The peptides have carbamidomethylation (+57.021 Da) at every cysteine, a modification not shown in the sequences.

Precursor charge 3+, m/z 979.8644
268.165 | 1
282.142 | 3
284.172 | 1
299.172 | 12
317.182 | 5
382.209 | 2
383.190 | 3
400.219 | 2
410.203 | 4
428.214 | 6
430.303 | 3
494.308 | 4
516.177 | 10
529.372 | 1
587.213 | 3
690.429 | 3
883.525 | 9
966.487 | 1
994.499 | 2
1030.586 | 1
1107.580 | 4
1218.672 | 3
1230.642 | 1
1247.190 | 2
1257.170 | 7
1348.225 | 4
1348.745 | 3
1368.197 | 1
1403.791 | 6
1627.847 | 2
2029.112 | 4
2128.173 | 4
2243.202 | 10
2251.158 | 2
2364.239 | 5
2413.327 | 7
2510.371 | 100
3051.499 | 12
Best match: ELGQPGIDVVFEHIGKSTFPQEVGLLK
Assignment confidence: 90%
PTMs: none
Formula: C135H213N33O40
Calculated monoisotopic mass: 2936.5648 Da
Share of listed intensity explained: 74%
Cleavages seen: 12 of 26
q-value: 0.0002
Protein: Putative NAD-dependent alcohol dehydrogenase (adh4, A0A060HUC6)
Location: 237-263
Observed mass: 2936.571 Da
Assigned peaks: internal PGI = 268.165, b(3)-H2O = 282.142, internal LGQ = 299.172, internal KST = 317.182, internal PGID = 383.190, a(4) = 400.219, b(4)-H2O = 410.203, b(4) = 428.214, y(4) = 430.303, y(5) = 529.372, y(8) = 883.525, y(9) = 1030.586, y(11) = 1218.672, y(25)++ = 1348.225, y(13) = 1403.791, y(18) = 2029.112, y(19) = 2128.173, y(20) = 2243.202, y(22) = 2413.327, y(23) = 2510.371

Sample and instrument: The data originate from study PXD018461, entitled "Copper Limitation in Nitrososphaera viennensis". The material is from Nitrososphaera viennensis EN76. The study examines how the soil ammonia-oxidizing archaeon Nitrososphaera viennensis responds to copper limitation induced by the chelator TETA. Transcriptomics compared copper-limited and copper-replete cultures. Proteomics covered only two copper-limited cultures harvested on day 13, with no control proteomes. The sample: strain: EN76; material: cells; treatment: copper limitation (TETA chelator); time: 13 days; extract: TRIzol protein extract. Enzymatic digestion was performed using trypsin. The measurements were made on Q Exactive Plus. The peak lists were processed by MaxQuant, which moves fragments of known charge to their 1+ m/z.